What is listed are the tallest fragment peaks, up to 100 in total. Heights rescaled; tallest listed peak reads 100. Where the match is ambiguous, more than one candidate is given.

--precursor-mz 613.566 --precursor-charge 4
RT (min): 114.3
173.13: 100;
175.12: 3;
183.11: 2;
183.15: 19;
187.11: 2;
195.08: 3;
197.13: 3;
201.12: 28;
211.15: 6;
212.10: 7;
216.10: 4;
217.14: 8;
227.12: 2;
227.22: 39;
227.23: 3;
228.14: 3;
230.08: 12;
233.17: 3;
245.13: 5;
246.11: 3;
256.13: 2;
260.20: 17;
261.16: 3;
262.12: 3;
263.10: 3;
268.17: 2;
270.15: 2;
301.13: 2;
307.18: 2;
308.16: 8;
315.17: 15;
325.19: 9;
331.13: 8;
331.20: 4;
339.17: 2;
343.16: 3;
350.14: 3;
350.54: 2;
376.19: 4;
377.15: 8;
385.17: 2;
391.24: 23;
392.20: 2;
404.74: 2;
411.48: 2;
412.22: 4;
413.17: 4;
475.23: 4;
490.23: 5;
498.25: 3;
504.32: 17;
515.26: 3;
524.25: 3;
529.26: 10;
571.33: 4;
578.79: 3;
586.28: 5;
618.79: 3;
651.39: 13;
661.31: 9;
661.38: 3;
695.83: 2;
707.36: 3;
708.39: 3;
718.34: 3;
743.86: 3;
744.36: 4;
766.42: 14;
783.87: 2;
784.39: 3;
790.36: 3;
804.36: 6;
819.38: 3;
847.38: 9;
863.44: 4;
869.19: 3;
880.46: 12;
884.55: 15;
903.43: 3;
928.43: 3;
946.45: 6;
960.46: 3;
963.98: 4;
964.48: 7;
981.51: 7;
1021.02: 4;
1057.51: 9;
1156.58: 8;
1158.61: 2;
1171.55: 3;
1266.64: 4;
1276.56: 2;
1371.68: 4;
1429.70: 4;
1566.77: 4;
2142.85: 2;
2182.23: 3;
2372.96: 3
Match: SINPLGGFVHYGEVTNDFLMLK
Chance of being right: 0.99
Modified residues: none | Chemical formula: C113H171N27O32S | Calculated monoisotopic mass: 2450.2304 Da | Protein match: Large ribosomal subunit protein uL3 (rpl3, Q6Q418) | Protein's organism: Danio rerio | Order not fixed by the main ion series: S1-I2, G6-V9, G12-E13, L21-K22
Fragment matches:
173.13,a2+
183.11,b2-H2O+
183.15,PL-CO internal
201.12,b2+
211.15,PL internal
212.10,NP internal
216.10,TN internal
217.14,LM-CO internal
228.14,IN internal
230.08,ND internal
233.17,FL-CO internal
245.13,LM internal
260.20,y2+
261.16,FL internal
262.12,GGF internal
263.10,DF internal
268.17,PLG internal
301.13,HY internal
315.17,b3+
325.19,INP internal
331.13,TND internal
350.14,YGE internal
376.19,DFL internal
377.15,NDF internal
391.24,y3+
392.20,FLM internal
412.22,b4+
490.23,NDFL internal
504.32,y4+
571.33,PLGGFV internal
651.39,y5+
766.42,y6+
863.44,y7-NH3+
880.46,y7+
963.98,y17++
964.48,y8-NH3+
981.51,y8+
1266.64,y11+
1371.68,b13+
1429.70,y12+
1566.77,y13+

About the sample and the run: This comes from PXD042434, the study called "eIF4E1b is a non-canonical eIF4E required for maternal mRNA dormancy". Sample: Danio rerio. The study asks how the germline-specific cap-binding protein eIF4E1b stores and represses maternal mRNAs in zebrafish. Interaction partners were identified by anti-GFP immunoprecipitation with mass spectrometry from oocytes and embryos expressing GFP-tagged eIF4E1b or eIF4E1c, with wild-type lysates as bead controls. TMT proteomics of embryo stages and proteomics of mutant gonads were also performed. The protease here was trypsin. Peptides were fragmented with HCD.